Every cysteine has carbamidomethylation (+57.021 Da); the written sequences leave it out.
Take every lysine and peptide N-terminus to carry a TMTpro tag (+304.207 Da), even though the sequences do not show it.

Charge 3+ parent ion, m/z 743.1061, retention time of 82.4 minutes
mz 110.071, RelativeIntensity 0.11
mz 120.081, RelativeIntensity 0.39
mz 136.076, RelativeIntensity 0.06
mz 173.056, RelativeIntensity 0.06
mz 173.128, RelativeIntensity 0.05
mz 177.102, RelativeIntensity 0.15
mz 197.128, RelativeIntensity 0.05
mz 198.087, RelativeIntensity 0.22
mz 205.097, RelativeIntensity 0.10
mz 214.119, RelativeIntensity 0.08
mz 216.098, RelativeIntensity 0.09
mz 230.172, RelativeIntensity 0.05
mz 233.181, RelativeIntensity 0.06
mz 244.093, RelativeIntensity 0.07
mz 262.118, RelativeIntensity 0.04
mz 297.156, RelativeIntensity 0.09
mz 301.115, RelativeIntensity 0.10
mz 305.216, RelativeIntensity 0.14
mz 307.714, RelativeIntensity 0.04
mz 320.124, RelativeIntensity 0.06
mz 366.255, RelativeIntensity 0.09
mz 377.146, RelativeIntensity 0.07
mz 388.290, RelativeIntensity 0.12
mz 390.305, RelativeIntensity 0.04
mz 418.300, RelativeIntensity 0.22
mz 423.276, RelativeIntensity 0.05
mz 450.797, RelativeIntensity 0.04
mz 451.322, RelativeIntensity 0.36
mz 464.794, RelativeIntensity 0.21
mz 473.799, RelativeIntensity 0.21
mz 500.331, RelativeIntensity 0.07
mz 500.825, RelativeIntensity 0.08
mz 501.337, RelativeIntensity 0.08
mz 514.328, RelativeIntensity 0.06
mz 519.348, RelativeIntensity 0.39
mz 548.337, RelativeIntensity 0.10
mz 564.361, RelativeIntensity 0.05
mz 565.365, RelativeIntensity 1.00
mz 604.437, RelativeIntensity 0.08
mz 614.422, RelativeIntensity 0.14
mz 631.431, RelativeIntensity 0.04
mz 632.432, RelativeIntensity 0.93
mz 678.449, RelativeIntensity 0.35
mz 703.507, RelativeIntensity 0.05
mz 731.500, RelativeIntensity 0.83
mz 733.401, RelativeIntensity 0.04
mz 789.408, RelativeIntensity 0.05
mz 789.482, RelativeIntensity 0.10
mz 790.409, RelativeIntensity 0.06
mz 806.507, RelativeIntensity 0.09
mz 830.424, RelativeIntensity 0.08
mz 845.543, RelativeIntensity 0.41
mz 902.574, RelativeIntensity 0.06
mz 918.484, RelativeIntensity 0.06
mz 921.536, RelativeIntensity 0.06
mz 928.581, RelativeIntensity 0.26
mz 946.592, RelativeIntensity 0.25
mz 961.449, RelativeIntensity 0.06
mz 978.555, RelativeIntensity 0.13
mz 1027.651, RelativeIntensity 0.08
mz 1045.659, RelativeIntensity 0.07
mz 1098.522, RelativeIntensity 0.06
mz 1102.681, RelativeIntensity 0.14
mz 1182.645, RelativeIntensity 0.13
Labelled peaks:
mz,ion
120.081,imm. F
173.056,int GD
177.102,int GF-CO
198.087,int NT-H2O
205.097,int GF
214.119,int VN
216.098,int NT
244.093,int DQ
262.118,int GFG
301.115,int GDQ
305.216,whole tag
320.124,int FGD
377.146,int GFGD
390.305,a1
418.300,b1
451.322,y1
501.337,b2-H2O
519.348,b2
548.337,y2-NH3
565.365,y2
604.437,a3
614.422,b3-H2O
632.432,b3
678.449,y3
703.507,a4
731.500,b4
789.482,y4-NH3
806.507,y4
845.543,b5
921.536,y5
928.581,b6-H2O
946.592,b6
978.555,y6
1027.651,b7-H2O
1045.659,b7
1102.681,b8
1182.645,y8
Top hit: LTIVNTVGFGDQINK 99%
PTMs: only the fixed ones; Calculated mass: 2226.2869 Da; Precursor mass error: +4.3 ppm; Bonds covered: 14 of 14; Order not shown by the fragments: none

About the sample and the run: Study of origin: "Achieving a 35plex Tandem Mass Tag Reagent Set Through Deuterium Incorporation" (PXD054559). Sample source (organism): Homo sapiens. Experimental condition: material: cells. Proteolysis: trypsin. The experiment used HCD for fragmentation.